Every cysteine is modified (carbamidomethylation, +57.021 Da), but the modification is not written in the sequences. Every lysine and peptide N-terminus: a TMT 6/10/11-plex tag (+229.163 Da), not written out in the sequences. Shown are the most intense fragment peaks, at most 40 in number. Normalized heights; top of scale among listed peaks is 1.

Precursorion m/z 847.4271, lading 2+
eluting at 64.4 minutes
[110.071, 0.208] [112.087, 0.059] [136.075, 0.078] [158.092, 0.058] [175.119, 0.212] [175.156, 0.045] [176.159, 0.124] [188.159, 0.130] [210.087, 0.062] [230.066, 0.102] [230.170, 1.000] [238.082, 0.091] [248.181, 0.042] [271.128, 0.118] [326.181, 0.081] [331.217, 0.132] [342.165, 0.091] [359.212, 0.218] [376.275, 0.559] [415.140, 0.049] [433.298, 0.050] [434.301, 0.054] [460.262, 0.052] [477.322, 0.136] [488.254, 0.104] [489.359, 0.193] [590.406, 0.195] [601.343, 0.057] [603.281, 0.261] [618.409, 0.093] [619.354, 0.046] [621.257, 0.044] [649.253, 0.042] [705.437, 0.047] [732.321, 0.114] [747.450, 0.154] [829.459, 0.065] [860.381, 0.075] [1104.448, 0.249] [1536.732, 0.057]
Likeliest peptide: EEDEQEDLTK
Chance of being right: 0.99
Chemical formula: C65[13C]8H118N14[15N]2O29
Error: -3.7 ppm
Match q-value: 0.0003
Protein's organism: Homo sapiens
Peaks accounted for: whole tag 230.170, a1 331.217, b1 359.212, y1 376.275, a2 460.262, y2 477.322, b2 488.254, y3 590.406, b3 603.281, y4 705.437, b4 732.321, b5 860.381, b7 1104.448

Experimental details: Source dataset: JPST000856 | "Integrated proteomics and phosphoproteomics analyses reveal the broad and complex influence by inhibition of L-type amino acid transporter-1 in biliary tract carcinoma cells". Derived from Homo sapiens. Recorded for this sample: strain: KKU-213; material: biliary tract cancer cells; extract: whole proteome. The enzyme used for digestion was trypsin. The data come from Q Exactive.